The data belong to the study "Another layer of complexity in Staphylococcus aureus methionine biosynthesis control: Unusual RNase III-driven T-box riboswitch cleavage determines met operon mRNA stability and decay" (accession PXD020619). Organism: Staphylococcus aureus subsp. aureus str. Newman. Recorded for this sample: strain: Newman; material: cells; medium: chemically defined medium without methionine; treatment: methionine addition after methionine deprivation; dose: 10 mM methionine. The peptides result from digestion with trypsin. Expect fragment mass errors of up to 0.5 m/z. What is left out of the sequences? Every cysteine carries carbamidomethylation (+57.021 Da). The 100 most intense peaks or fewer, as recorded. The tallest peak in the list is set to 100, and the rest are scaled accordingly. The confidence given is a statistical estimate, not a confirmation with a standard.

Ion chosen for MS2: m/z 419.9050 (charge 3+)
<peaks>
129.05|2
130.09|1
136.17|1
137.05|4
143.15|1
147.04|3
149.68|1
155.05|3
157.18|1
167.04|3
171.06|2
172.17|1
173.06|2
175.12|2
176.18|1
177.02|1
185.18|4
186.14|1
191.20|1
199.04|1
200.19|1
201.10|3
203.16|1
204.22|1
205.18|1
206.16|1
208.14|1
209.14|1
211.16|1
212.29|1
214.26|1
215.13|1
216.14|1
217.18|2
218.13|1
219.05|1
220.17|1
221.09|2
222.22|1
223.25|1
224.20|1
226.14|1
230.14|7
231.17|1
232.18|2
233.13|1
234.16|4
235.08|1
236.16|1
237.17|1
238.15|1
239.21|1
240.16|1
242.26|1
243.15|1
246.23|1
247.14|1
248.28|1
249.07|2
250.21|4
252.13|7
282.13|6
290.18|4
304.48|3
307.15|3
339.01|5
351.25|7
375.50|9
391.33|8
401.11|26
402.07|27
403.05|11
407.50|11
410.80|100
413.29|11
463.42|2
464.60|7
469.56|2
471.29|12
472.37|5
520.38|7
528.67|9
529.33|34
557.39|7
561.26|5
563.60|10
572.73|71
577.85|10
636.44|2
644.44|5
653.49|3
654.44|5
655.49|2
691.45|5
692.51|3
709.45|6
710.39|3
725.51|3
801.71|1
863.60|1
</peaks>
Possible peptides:
1. ISELENDK[+8.0142]R[+10.0083]K[+8.0142] - 0.40
2. KDKQLSHATTK at M+1 - 0.05
More than one peptide fits the precursor and some of the fragments.
Matched peaks, taking the likeliest candidate:
y9^2 572.73
y8^2 529.33
b7^2 401.11
b2 201.10
y1 155.05